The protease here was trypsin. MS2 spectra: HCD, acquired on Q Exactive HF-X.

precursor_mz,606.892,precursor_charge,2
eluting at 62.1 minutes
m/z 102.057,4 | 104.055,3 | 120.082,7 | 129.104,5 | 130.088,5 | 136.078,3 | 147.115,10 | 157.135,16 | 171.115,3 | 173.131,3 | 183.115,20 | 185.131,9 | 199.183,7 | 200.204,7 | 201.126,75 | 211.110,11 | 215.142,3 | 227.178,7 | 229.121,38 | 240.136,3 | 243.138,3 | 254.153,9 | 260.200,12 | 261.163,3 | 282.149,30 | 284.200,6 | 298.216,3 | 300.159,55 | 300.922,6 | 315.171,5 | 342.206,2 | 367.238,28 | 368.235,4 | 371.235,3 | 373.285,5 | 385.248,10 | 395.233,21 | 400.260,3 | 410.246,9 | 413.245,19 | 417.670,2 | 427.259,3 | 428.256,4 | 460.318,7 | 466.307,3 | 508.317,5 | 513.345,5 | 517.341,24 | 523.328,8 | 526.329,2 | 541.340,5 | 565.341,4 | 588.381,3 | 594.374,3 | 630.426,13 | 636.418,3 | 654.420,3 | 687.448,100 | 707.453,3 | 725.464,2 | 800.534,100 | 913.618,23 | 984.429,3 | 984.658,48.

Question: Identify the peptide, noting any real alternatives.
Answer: EVAILGLGSILK
Probability correct: 0.99

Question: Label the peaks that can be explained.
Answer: {"102.057": "a1", "129.104": "y1-H2O", "130.088": "y1-NH3", "147.115": "y1", "157.135": "int(AI-CO)", "171.115": "int(VA)", "185.131": "int(AI)", "199.183": "int(IL-CO)", "201.126": "a2", "211.110": "b2-H2O", "227.178": "int(IL)", "229.121": "b2", "260.200": "y2", "282.149": "b3-H2O", "284.200": "int(VAI)", "298.216": "int(AIL)", "300.159": "b3", "315.171": "int(GLGS)", "371.235": "int(LGSI)", "373.285": "y3", "385.248": "a4", "395.233": "b4-H2O", "413.245": "b4", "460.318": "y4", "508.317": "b5-H2O", "517.341": "y5", "526.329": "b5", "565.341": "b6-H2O", "630.426": "y6", "687.448": "y7", "800.534": "y8", "913.618": "y9", "984.658": "y10"}

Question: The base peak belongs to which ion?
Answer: That peak, m/z 687.448, is y7: the last 7 residues (GLGSILK), charge 1+.